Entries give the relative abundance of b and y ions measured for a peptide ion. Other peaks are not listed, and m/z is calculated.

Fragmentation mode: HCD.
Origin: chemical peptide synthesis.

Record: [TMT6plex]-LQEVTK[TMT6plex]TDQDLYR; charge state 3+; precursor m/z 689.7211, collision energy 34
175.119 23 y1
338.182 2 y2
343.254 13 b1
451.266 43 y3
471.313 7 b2
566.293 1 y4
579.368 11 b6++
600.355 11 b3
629.892 5 b7++
634.346 3 y8++
684.870 7 y9++
687.406 68 b8++
694.352 31 y5
699.424 6 b4
734.404 14 y10++
751.435 6 b9++
798.925 6 y11++
800.472 4 b5
808.948 100 b10++
862.954 20 y12++
865.490 20 b11++
910.427 4 y7
947.022 21 b12++
1368.732 1 y9

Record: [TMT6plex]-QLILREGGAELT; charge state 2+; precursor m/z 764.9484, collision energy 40
120.066 12 y1
233.150 12 y2
358.229 100 b1
471.313 78 b2
491.816 7 b6++
520.327 4 b7++
548.837 12 b8++
584.397 89 b3
648.877 80 b10++
697.481 47 b4
705.419 9 b11++
832.416 8 y8
853.582 2 b5
945.500 10 y9
1058.584 13 y10
1096.668 2 b8
1167.705 3 b9
1171.668 21 y11
1296.747 7 b10

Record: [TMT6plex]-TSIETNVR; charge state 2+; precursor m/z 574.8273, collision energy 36
175.119 100 y1
274.187 14 y2
331.218 29 b1
388.230 8 y3
418.250 28 b2
489.278 68 y4
531.334 53 b3
618.321 17 y5
660.377 96 b4
731.405 17 y6
761.424 42 b5
818.437 53 y7
875.467 93 b6
974.536 32 b7

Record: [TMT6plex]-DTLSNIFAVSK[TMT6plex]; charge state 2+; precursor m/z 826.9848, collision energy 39
345.197 74 b1
376.276 50 y1
446.245 74 b2
463.308 94 y2
559.329 44 b3
562.376 41 y3
633.413 42 y4
646.361 40 b4
760.404 100 b5
780.482 48 y5
873.488 55 b6
893.566 11 y6
1007.609 10 y7
1020.556 37 b7
1091.593 32 b8
1094.641 12 y8
1190.662 11 b9
1207.725 4 y9
1277.694 4 b10
1308.772 5 y10

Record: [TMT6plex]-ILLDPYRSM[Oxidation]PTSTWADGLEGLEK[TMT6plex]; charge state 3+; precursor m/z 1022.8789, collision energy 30
343.254 17 b1
376.276 19 y1
456.338 8 b2
505.318 11 y2
550.837 3 b7++
569.422 8 b3
667.871 3 b9++
675.424 22 y4
684.449 100 b4
804.466 14 y5
860.961 3 b13++
866.951 3 y14++
954.000 3 b14++
974.572 50 y7
989.519 8 b15++
1047.032 31 b16++
1075.543 6 b17++
1089.599 6 y8
1132.085 6 b18++
1192.094 86 y19++
1196.606 8 b19++
1249.607 6 y20++
1281.659 3 b21++
1306.149 6 y21++
1362.691 6 y22++

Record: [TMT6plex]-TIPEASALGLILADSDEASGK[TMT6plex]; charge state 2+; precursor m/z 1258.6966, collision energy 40
331.218 100 b1
376.276 14 y1
433.297 21 y2
444.302 74 b2
520.329 26 y3
591.366 21 y4
670.397 22 b4
720.409 27 y5
741.434 13 b5
828.466 18 b6
835.436 7 y6
899.504 21 b7
922.468 35 y7
1012.588 14 b8
1037.495 15 y8
1069.609 20 b9
1108.532 21 y9
1182.693 17 b10
1221.616 23 y10
1295.777 8 b11
1334.700 13 y11
1408.861 4 b12
1447.784 4 y12
1479.898 2 b13
1504.806 13 y13
1594.925 2 b14
1617.890 6 y14
1688.927 3 y15
1775.959 3 y16
1796.984 1 b16
1846.996 2 y17

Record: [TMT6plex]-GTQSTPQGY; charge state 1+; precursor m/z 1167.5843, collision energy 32
287.192 4 b1
388.239 11 b2
464.214 15 y4
516.298 28 b3
565.262 2 y5
603.330 51 b4
704.378 100 b5
929.489 21 b7
986.510 10 b8

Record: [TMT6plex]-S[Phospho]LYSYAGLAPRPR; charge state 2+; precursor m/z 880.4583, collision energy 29
175.119 26 y1
272.172 100 y2
397.169 57 b1
525.326 87 y4
596.363 62 y5
673.316 21 b3
682.378 49 y12++
766.468 55 y7
837.505 49 y8
1000.569 46 y9
1087.601 37 y10
1250.664 32 y11
1363.748 36 y12

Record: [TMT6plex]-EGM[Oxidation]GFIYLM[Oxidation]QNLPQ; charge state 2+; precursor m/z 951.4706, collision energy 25
147.076 6 y1
244.129 100 y2
357.213 5 y3
563.270 1 b3
767.360 6 b5
880.444 18 b6
1043.507 14 b7
1156.591 14 b8
1303.626 8 b9
1431.685 3 b10
1545.728 6 b11
1658.812 21 b12

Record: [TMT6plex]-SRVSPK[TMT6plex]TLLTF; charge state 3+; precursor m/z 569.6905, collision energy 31
166.086 34 y1
237.155 11 b2++
267.134 45 y2
286.690 4 b3++
330.206 9 b4++
557.361 5 b6++
607.885 12 b7++
664.427 54 b8++
720.969 100 b9++
771.493 29 b10++
1048.660 5 y7